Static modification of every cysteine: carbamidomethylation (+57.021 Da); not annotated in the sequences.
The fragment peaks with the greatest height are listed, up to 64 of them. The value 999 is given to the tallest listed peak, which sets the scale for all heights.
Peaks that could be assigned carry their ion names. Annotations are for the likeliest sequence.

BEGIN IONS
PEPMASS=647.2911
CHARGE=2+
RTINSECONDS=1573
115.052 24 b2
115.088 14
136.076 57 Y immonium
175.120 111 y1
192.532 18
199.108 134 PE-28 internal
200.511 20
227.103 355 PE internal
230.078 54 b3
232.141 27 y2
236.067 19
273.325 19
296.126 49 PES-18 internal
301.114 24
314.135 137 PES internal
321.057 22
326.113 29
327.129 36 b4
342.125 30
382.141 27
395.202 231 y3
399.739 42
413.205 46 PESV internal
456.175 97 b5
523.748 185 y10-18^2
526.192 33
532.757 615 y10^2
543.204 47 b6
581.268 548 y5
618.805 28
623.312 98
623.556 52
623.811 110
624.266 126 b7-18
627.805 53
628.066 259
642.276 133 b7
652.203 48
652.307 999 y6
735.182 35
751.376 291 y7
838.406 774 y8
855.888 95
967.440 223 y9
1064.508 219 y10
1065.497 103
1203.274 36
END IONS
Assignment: GGDPESVAGEYGR (99%)
Formula: C53H80N16O22
Monoisotopic mass: 1292.5633 Da
Precursor mass error: +3.4 ppm
Taxon: Homo sapiens
Neutral mass: 1292.568 Da

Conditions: This one is from Homo sapiens. Precursors were fragmented using HCD.